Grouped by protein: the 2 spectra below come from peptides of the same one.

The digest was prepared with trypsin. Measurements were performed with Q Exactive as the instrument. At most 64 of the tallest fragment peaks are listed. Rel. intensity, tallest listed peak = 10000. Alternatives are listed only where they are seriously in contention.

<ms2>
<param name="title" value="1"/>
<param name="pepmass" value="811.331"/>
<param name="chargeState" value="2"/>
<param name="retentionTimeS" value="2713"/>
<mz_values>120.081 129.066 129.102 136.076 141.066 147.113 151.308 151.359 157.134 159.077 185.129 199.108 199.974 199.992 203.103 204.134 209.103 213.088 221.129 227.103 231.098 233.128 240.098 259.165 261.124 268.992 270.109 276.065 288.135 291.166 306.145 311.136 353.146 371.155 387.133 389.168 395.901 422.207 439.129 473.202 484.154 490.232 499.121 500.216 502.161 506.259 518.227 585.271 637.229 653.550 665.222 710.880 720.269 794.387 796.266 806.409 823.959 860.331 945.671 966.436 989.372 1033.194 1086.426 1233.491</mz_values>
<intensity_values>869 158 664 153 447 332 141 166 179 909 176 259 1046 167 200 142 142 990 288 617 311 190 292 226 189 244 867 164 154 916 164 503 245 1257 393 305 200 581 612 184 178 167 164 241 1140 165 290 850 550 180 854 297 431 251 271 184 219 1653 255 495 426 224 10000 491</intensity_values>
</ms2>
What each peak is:
- y(1), 147.113
- y(2), 204.134
- y(3), 291.166
- y(4), 422.207
- y(5), 585.271
- y(7), 860.331
- y(8), 989.372
- y(9), 1086.426
- y(10), 1233.491
- b(2), 159.077
- b(4), 389.168
- y(1)-H2O, 129.102
- b(2)-H2O, 141.066
- b(3)-H2O, 270.109
- b(4)-H2O, 371.155
- b(5)-H2O, 518.227
- int PE-CO, 199.108
- int TE-CO, 203.103
- int TE-H2O, 213.088
- int PE, 227.103
- int TE, 231.098
- int C[+57.0215]D, 276.065
- int PEC[+57.0215], 387.133
- int C[+57.0215]DY, 439.129
- int PEC[+57.0215]D, 502.161
- int PEC[+57.0215]DY, 665.222
- int PEC[+57.0215]DYM, 796.266
- F immonium, 120.081
- Y immonium, 136.076
Possible identities:
* GTETFPEC[+57.0215]DYMSGK [very strong]

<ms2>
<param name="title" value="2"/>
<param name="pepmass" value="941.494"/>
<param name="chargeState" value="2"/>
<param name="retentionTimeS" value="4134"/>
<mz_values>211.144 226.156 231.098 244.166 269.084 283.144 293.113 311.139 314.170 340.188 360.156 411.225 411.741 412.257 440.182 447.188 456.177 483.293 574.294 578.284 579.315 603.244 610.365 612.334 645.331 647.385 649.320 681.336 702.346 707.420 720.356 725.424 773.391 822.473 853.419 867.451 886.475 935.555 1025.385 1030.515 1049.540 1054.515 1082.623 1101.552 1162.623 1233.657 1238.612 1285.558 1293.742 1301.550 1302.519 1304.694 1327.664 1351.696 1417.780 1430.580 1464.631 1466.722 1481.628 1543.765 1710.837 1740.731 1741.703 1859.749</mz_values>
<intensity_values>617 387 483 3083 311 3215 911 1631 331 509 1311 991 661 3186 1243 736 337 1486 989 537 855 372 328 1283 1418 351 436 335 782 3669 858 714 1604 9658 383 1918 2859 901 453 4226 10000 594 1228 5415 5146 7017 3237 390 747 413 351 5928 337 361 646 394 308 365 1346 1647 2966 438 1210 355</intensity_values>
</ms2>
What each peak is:
- y(5), 574.294
- y(6), 645.331
- y(7), 773.391
- y(8), 886.475
- y(9), 1049.540
- y(10), 1162.623
- y(11), 1233.657
- y(12), 1304.694
- y(13), 1417.780
- b(5), 578.284
- b(6), 649.320
- b(7), 720.356
- b(4)-H2O, 447.188
- b(7)-H2O, 702.346
- int ELA, 314.170
Possible identities:
* AYTELAAIYLQAGNLDR [very strong]

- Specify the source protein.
  Tetratricopeptide repeat protein (FUT82_10295, A0A0B7GT20, Treponema phagedenis).

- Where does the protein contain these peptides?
  GTETFPECDYMSGK (138-151), AYTELAAIYLQAGNLDR (256-272).

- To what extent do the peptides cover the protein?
  The peptides include 31 of the 374 residues of the protein (8%).